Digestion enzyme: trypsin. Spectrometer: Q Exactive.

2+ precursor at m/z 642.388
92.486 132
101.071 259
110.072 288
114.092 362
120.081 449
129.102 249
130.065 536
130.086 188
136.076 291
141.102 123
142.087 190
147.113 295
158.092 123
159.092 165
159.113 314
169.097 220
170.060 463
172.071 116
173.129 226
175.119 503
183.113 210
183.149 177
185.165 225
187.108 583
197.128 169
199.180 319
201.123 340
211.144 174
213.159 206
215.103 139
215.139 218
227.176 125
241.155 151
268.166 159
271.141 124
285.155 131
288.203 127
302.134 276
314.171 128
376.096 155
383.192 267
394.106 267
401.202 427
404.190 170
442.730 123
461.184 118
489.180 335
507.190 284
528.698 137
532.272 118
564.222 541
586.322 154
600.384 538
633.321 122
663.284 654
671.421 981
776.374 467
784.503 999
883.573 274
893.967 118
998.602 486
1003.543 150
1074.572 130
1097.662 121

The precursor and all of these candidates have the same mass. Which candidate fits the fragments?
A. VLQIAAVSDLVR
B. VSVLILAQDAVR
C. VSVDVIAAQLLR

C fits best. Looking at matched b and y ions, we get 2 for A, 4 for B and 10 for C.

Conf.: firm
Fragment ions:
* 175.12 = y1
* 288.20 = y2
* 600.38 = y5
* 671.42 = y6
* 784.50 = y7
* 883.57 = y8
* 998.60 = y9
* 1097.66 = y10
* 187.11 = b2
* 401.20 = b4
* 158.09 = y1-NH3
* 169.10 = b2-H2O
* 268.17 = b3-H2O
* 383.19 = b4-H2O
* 159.11 = a2
* 271.14 = int. AAQ
* 302.13 = int. SVD
* 314.17 = int. VDV
* 101.07 = Q immonium